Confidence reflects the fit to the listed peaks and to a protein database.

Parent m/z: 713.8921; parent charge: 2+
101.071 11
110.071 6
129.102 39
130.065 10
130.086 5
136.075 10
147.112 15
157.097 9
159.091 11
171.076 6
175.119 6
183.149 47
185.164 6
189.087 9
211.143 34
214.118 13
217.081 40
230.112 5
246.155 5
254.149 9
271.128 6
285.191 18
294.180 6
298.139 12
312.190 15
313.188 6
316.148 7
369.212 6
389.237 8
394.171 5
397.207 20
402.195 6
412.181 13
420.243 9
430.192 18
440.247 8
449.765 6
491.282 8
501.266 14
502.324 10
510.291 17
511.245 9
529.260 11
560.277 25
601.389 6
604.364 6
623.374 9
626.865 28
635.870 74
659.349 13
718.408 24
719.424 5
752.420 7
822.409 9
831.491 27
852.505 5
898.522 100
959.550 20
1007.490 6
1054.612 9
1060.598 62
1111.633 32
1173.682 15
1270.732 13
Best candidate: TDVGGVPAEVILEK - 0.99
Modifications: none
Elemental formula: C63H107N15O22
Share of listed intensity explained: 42%
Backbone bonds with an ion: 9 of 13
Assigned peaks: 129.10 is y_1-H2O, 130.09 is y_1-NH3, 147.11 is y_1, 189.09 is a_2, 214.12 is VGG internal, 217.08 is b_2, 298.14 is b_3-H2O, 313.19 is VGGV internal, 316.15 is b_3, 389.24 is y_3, 397.21 is VPAE internal, 402.20 is a_5, 412.18 is b_5-H2O, 430.19 is b_5, 449.77 is y_8++, 501.27 is a_6, 502.32 is y_4, 510.29 is PAEVI internal, 511.25 is b_6-H2O, 529.26 is b_6, 601.39 is y_5, 623.37 is PAEVIL internal, 898.52 is y_8, 1054.61 is y_10, 1111.63 is y_11
Probably mixed in: GVPLTQLNLASSVK/2 at m/z 713.92, with 157.10 is b_2, 254.15 is b_3, 420.24 is y_4, 491.28 is y_5, 604.36 is y_6, 718.41 is y_7, 831.49 is y_8, 959.55 is y_9, 1060.60 is y_10, 1173.68 is y_11, 1270.73 is y_12

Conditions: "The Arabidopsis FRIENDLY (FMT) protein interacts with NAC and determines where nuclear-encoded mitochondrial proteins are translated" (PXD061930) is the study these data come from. Sample species: Arabidopsis thaliana. Experimental condition: material: seedlings; time: 8 days growth, 6 h biotin labelling; medium: liquid medium; extract: streptavidin-purified biotinylated proteins, on-bead trypsin digest. The peptides result from digestion with trypsin. These spectra were measured on Q Exactive Plus.